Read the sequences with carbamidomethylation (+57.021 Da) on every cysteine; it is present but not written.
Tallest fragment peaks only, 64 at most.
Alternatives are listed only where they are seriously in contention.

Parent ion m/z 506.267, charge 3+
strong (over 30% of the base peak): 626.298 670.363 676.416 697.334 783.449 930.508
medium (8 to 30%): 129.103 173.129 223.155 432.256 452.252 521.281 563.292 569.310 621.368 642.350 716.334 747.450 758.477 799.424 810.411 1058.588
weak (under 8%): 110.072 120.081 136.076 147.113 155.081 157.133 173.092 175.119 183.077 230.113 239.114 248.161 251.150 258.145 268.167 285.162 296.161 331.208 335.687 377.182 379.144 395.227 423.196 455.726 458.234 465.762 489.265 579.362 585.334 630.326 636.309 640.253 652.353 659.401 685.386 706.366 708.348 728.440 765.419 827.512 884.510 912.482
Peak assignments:
y(1)	175.119
y(3)	331.208
y(4)	432.256
y(5)	569.310
y(5)^2+	285.162
y(6)	670.363
y(6)^2+	335.687
y(7)	783.449
y(8)	930.508
y(8)^2+	465.762
y(9)	1058.588
y(6)-H2O	652.353
y(9)-NH3^2+	521.281
b(2)-NH3	183.077
b(7)-H2O	716.334
int. AAS	230.113
int. TVG	258.145
int. TQF	377.182
imm(H)	110.072
imm(F)	120.081
Candidates, best first:
  QAASTQFITHTVGR 99%
Mods: none
Molecular formula: C65H105N21O21
Calculated monoisotopic mass: 1515.7794 Da
Bonds covered: 8 of 13
From protein: Prephenate/arogenate dehydrogenase domain-containing protein (PPAR00522_LOCUS710, A0A7S0UJ84)
Residues: 265-278
Observed mass: 1515.779 Da
Stretches of unproven order: Q1-T5, V12-G13

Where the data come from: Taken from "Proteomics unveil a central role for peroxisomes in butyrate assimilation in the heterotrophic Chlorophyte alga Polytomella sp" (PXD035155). The sample was taken from Polytomella sp. SAG 198.80. The sample: strain: SAG 198.80; material: cells; medium: HAP medium with acetate (1 gC/L); time: exponential growth phase. Proteins were proteolysed with trypsin. Acquired on Q Exactive HF.